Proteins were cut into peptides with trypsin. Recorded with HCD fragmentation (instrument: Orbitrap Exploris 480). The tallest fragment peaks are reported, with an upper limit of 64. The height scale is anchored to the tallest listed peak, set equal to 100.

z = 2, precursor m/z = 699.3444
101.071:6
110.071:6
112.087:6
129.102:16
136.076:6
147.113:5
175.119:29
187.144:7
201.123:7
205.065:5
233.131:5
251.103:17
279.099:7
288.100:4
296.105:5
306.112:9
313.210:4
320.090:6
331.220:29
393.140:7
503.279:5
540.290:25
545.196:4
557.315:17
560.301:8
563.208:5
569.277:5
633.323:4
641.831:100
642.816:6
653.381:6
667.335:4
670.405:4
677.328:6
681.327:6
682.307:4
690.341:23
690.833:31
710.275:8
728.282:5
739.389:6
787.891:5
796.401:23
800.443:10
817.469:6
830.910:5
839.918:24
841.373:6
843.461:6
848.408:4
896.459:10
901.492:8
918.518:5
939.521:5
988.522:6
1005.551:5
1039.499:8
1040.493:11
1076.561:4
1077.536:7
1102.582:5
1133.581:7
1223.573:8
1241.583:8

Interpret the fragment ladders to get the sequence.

The 2+ precursor at m/z 699.3444 corresponds to a neutral mass of 1396.674 Da.

y series, C-terminal residue first, counted from water plus a proton (19.018):
y1 175.119: +156.101 = R
y2 331.220: +156.101 = R
y4 557.315: +226.095 = possibly E + P (order not shown)
y5 670.405: +113.090 = L/I
y6 817.469: +147.064 = F
y7 918.518: +101.049 = T
y8 1005.551: +87.033 = S
Going from the last y ion to the whole peptide (MH+): 392.13 = unidentified residues

b series, reading in from the N-terminus, initial value a proton (1.007):
b2 279.099: +278.092 = possibly D + Y, or F + M, or M + M(+15.99) (order not shown)
b3 393.140: +114.041 = N
b(n) 728.282: +335.142 = unidentified residues
b(n) 841.373: +113.091 = L/I
b(n) 1223.573: +382.200 = unidentified residues
Step from the final b ion to the whole peptide (MH+ - H2O): 156.10 = R

Reading, N- to C-terminus: <278.092>NSTFL<226.095>RR (unresolved stretches are given as masses). L stands for leucine or isoleucine, which have the same mass.

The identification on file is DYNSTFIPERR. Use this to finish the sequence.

DY accounts for the 278.092 gap (calc. 278.090).
PE accounts for the 226.095 gap (calc. 226.095).
Total: 1396.674 Da calculated, 1396.674 Da from the precursor.

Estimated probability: 99%
Annotated peaks: 175.12 = y1, 331.22 = y2, 557.32 = y4, 670.41 = y5, 817.47 = y6, 918.52 = y7, 1005.55 = y8, 503.28 = y8²⁺, 560.30 = y9²⁺, 641.83 = y10²⁺, 279.10 = b2, 393.14 = b3, 728.28 = b6, 841.37 = b7, 1223.57 = b10, 313.21 = y2-H2O, 540.29 = y4-NH3, 653.38 = y5-NH3, 800.44 = y6-NH3, 901.49 = y7-NH3, 988.52 = y8-NH3, 633.32 = y10-NH3²⁺, 563.21 = b5-H2O, 710.28 = b6-H2O, 251.10 = a2, 690.34 = precursor-H2O²⁺, 690.83 = precursor-NH3²⁺, 112.09 = imm R-NH3, 136.08 = imm Y
Further peaks fit a co-eluting peptide: ASM(+15.99)ISPDFVGHTVAVHNGNK, charge 3, m/z 699.68; its peaks: 147.11 = y1, 306.11 = b3, 569.28 = y5, 739.39 = y7, 1076.56 = y10, 1133.58 = y11